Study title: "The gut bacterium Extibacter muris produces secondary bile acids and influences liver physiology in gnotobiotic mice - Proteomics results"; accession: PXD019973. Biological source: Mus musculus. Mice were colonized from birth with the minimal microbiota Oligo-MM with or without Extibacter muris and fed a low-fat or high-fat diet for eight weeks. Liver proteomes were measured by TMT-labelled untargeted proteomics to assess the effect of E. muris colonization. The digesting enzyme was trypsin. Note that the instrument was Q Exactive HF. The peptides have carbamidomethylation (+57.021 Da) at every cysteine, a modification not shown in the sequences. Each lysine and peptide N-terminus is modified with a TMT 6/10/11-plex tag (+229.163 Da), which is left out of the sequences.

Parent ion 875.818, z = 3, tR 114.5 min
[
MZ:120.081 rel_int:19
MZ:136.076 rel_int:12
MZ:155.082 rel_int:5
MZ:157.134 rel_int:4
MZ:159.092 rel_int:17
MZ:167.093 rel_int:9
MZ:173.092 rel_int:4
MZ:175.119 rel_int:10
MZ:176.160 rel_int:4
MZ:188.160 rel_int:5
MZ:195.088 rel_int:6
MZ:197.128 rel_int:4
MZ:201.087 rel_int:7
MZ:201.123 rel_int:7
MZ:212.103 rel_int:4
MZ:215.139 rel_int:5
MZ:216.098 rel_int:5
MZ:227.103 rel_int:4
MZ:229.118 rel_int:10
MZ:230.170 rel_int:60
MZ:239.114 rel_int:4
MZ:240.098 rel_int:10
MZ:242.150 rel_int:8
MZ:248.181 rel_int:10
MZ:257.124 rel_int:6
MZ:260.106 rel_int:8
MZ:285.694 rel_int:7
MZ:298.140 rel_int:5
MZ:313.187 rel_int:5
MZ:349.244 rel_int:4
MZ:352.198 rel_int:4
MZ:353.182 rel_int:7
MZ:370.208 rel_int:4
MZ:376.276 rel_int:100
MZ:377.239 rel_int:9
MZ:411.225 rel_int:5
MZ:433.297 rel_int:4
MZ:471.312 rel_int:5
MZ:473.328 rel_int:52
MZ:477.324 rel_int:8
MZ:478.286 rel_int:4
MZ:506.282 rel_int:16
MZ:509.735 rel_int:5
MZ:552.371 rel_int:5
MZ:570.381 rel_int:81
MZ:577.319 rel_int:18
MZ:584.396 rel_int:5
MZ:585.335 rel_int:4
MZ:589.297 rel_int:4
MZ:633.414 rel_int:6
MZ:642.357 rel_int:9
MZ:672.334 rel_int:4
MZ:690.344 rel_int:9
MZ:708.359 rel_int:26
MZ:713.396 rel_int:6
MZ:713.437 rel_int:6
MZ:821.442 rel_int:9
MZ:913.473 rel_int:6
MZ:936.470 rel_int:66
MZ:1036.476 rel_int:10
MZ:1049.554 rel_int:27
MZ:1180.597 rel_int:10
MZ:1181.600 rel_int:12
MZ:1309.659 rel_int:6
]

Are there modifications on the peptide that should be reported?
No, none.

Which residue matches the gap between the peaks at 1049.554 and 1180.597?
Taking the difference yields 131.043, in agreement with methionine (M), residue mass 131.040.

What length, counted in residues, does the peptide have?
Length: 19 residues.

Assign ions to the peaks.
mz,ion
376.276,y1+
473.328,y2+
570.381,y3+
285.694,y3++
377.239,b1+
506.282,b2+
577.319,b3+
708.359,b4+
821.442,b5+
936.470,b6+
1049.554,b7+
1180.597,b8+
552.371,y3-H2O+
690.344,b4-H2O+
349.244,a1+
478.286,a2+
167.093,GH-CO internal
173.092,EA-CO internal
195.088,GH internal
201.087,EA internal
201.123,LD-CO internal
229.118,LD internal
242.150,QL internal
257.124,QQ internal
260.106,MQ internal
313.187,LQA internal
370.208,QQL internal
120.081,immonium F
230.170,whole tag
1181.600,b8+ isotope

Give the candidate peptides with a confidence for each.
#1 FEAMLDLMQQLQALGHPPK [near certain]

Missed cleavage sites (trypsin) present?
There are none.